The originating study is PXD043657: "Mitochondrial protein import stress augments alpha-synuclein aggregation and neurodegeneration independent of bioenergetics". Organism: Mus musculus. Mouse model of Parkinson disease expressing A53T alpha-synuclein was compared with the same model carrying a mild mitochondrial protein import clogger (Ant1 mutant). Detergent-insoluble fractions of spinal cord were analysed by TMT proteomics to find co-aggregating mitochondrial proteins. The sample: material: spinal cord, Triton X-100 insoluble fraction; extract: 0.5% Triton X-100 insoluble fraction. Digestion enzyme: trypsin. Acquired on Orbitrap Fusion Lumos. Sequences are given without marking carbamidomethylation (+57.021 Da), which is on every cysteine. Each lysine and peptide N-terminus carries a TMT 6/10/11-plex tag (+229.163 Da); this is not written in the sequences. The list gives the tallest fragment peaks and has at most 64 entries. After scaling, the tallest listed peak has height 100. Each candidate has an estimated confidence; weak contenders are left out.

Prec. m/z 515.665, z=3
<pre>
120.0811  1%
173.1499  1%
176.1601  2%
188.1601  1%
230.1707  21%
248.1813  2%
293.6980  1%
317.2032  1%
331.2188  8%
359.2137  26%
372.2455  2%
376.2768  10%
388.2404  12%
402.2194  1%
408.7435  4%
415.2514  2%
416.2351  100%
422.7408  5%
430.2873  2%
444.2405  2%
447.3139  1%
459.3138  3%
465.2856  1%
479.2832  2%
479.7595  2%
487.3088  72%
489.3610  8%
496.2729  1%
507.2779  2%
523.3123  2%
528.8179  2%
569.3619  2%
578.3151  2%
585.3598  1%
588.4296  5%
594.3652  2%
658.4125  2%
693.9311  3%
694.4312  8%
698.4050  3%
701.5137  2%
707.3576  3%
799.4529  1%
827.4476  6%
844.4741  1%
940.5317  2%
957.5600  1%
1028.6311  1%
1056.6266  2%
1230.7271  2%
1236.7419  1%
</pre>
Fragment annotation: y1 +K (376.2768) | y2 +L (489.3610) | y3 +V (588.4296) | y4 +I (701.5137) | b1 +S (317.2032) | b2 +I (430.2873) | b3++ +R (293.6980) | b5 +EE (844.4741) | b5++ (422.7408) | b6 +I (957.5600) | b6++ (479.2832) | b7 +V (1056.6266) | b7++ (528.8179) | b8++ +L (585.3598) | b3-NH3 (569.3619) | b4-NH3 (698.4050) | b5-NH3 (827.4476) | b6-NH3 (940.5317) | a7 (1028.6311) | cleaved tag (230.1707)
Potential peptides:
- SIREEIVLK, firm, 99%
Chemical formula: C64[13C]8H127N15[15N]2O19 | Theoretical neutral mass: 1543.9703 Da | Explained intensity: 22% | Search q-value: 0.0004 | Protein's organism: Mus musculus | Neutral mass: 1543.973 Da | Peptide ends: one end was not made by the enzyme | Order not shown by the fragments: none